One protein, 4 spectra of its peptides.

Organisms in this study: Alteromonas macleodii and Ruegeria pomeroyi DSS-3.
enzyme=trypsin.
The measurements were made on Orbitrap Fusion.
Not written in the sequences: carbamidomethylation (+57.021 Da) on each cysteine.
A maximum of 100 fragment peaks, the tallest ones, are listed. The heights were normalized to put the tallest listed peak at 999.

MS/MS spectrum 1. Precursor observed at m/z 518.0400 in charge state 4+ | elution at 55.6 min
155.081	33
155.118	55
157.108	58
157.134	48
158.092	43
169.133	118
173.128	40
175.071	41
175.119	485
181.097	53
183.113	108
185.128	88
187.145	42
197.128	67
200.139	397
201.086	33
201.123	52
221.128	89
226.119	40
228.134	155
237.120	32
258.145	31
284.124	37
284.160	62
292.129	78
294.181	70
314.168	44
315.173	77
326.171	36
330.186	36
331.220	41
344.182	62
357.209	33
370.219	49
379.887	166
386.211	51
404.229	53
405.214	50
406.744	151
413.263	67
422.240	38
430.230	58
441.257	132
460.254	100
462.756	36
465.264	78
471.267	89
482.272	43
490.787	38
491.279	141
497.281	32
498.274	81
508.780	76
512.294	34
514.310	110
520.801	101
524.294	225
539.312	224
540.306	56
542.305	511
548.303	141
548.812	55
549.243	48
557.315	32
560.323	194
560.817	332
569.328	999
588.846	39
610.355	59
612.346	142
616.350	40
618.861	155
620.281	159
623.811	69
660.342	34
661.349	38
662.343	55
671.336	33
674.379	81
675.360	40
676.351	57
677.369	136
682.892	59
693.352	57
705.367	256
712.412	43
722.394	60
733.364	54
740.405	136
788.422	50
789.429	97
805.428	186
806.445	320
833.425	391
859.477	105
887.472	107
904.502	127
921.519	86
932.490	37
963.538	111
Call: RVGGATYQVPVEVRPERR (confidence 0.99)
Fragment annotation: y1-H2O+ at 157.108 | y1-NH3+ at 158.092 | int VP-CO at 169.133 | y1+ at 175.119 | int VP at 197.128 | int QV-CO at 200.139 | int QV at 228.134 | int YQ at 292.129 | int PVE at 326.171 | y2+ at 331.220 | b7-H2O++ at 344.182 | y5++ at 357.209 | b4+ at 370.219 | y9+++ at 379.887 | y6++ at 406.744 | a5+ at 413.263 | b5+ at 441.257 | y7-NH3++ at 462.756 | y7++ at 471.267 | int EVRP at 482.272 | a6+ at 514.310 | y8++ at 520.801 | b6-H2O+ at 524.294 | b6+ at 542.305 | y4+ at 557.315 | y9-H2O++ at 560.323 | y9-NH3++ at 560.817 | y9++ at 569.328 | y10++ at 618.861 | y11-NH3++ at 674.379 | a7+ at 677.369 | y11++ at 682.892 | b7+ at 705.367 | a8+ at 805.428 | b8+ at 833.425 | a9+ at 904.502 | b9+ at 932.490

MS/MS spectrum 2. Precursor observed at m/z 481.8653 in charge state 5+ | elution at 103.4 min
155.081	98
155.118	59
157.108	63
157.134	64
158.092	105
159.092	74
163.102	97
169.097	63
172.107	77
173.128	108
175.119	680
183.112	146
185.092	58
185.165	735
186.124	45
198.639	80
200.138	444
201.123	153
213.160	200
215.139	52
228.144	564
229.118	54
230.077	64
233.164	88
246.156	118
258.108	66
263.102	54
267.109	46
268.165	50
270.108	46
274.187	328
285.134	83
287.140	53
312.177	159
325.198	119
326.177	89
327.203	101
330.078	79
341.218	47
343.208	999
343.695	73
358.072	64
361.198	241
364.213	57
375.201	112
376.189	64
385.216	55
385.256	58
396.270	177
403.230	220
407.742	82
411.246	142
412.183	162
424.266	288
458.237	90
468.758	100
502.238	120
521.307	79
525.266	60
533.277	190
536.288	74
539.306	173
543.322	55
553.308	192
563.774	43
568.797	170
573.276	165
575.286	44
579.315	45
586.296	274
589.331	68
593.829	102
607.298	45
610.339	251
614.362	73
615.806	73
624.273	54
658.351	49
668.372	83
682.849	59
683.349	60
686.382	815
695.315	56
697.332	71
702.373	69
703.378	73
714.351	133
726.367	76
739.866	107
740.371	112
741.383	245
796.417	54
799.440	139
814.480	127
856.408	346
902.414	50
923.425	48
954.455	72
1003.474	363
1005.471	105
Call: RAPVEVFHEALDNIKPSVEVR (confidence 0.99)
Fragment annotation: y1-H2O+ at 157.108 | y1-NH3+ at 158.092 | b3++ at 163.102 | y1+ at 175.119 | b2+ at 228.144 | int APV at 268.165 | y2+ at 274.187 | b3+ at 325.198 | y6++ at 343.695 | int EVF at 376.189 | y3-H2O+ at 385.216 | a4+ at 396.270 | y3+ at 403.230 | y7++ at 407.742 | b4+ at 424.266 | b8++ at 468.758 | y9++ at 521.307 | b9++ at 533.277 | y14+++ at 536.288 | b5+ at 553.308 | b10++ at 568.797 | y5+ at 589.331 | b12++ at 682.849 | b12++ isotope at 683.349 | y6+ at 686.382 | b13++ at 739.866 | b13++ isotope at 740.371 | b14++ at 796.417 | b7+ at 799.440 | y7+ at 814.480
Likely interfering peptide: VINLFDMAQVHR (3+, m/z 481.59): b2+ at 213.160 | y2+ at 312.177 | b3+ at 327.203 | y3+ at 411.246 | y4+ at 539.306 | y5+ at 610.339 | y6+ at 741.383 | y7+ at 856.408 | y8+ at 1003.474

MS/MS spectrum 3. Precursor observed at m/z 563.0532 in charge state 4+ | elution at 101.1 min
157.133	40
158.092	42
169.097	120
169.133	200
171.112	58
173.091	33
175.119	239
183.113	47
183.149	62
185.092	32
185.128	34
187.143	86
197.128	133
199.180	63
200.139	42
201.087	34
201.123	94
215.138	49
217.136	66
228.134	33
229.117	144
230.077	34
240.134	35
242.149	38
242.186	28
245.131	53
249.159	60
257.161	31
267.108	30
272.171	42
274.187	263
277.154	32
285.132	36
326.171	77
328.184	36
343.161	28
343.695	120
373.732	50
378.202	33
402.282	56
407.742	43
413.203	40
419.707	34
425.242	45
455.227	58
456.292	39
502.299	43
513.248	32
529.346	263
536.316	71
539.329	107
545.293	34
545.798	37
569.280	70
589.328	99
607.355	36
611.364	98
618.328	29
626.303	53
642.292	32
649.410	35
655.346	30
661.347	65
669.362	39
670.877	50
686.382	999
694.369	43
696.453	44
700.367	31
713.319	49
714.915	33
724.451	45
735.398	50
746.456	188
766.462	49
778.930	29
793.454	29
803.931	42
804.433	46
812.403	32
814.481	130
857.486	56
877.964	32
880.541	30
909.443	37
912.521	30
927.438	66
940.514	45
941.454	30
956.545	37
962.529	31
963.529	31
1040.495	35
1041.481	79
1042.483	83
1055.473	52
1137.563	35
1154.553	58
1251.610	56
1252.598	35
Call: APVEVFHEALDNIKPSVEVR (confidence 0.99)
Fragment annotation: y1-NH3+ at 158.092 | b2+ at 169.097 | y1+ at 175.119 | y2-NH3+ at 257.161 | y2+ at 274.187 | int PVE at 326.171 | int VEV at 328.184 | int LDN at 343.161 | y6++ at 343.695 | y7++ at 407.742 | int PSVE at 413.203 | int PVEV at 425.242 | b8++ at 455.227 | y4+ at 502.299 | int EVFH at 513.248 | y19++++ at 545.293 | y5+ at 589.328 | y16+++ at 618.328 | y17+++ at 661.347 | y6-NH3+ at 669.362 | y12++ at 670.877 | y6+ at 686.382 | y18+++ at 694.369 | y13++ at 735.398 | y14++ at 803.931 | y14++ isotope at 804.433 | y7+ at 814.481 | b8+ at 909.443

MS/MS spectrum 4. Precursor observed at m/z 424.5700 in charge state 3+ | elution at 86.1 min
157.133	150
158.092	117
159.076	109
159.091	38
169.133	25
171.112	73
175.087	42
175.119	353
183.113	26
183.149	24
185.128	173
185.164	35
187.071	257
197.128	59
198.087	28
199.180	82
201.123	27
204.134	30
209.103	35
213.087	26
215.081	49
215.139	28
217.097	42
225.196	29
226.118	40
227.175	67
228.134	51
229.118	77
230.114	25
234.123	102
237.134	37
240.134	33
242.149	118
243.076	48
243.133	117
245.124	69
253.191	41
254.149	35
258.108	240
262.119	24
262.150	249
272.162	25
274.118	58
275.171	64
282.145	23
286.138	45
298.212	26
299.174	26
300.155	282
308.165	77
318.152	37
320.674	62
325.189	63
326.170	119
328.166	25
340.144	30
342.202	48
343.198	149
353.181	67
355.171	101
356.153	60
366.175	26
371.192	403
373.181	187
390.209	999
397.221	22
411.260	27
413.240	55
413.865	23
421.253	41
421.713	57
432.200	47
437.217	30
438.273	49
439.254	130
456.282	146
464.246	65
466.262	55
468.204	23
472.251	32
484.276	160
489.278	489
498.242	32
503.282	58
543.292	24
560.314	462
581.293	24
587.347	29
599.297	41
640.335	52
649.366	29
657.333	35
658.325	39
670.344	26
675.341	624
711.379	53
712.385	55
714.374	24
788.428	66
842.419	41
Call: LAGELLDAVQSR (confidence 0.99)
Fragment annotation: a2+ at 157.133 | y1-NH3+ at 158.092 | int GE-CO at 159.076 | int AV at 171.112 | y1+ at 175.119 | b2+ at 185.128 | int GE at 187.071 | int LL-CO at 199.180 | int LD-CO at 201.123 | int EL-CO at 215.139 | int LL at 227.175 | int VQ at 228.134 | int LD at 229.118 | b3+ at 242.149 | int EL at 243.133 | y2-NH3+ at 245.124 | int AGE at 258.108 | y2+ at 262.150 | int GEL-H2O at 282.145 | int DAV at 286.138 | int GEL at 300.155 | int LLD at 342.202 | a4+ at 343.198 | b4-H2O+ at 353.181 | b4+ at 371.192 | y3-NH3+ at 373.181 | y3+ at 390.209 | int GELL at 413.240 | a5+ at 456.282 | b5-H2O+ at 466.262 | y4-NH3+ at 472.251 | b5+ at 484.276 | y4+ at 489.278 | y5-NH3+ at 543.292 | y5+ at 560.314 | y6-H2O+ at 657.333 | y6+ at 675.341 | b7+ at 712.385 | y7+ at 788.428
Likely interfering peptide: NFGIMAHIDAGK (3+, m/z 425.22): y2+ at 204.134 | b2+ at 262.119 | y3+ at 275.171 | y5+ at 503.282 | y7+ at 711.379 | y8+ at 842.419

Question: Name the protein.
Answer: Small ribosomal subunit protein uS7 (rpsG, Q5LMR3, Ruegeria pomeroyi).

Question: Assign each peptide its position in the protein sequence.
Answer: RAPVEVFHEALDNIKPSVEVR (56-76), APVEVFHEALDNIKPSVEVR (57-76), RVGGATYQVPVEVRPERR (79-96), LAGELLDAVQSR (120-131).

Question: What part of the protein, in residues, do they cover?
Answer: Covered: 51 of 156 residues = 33%.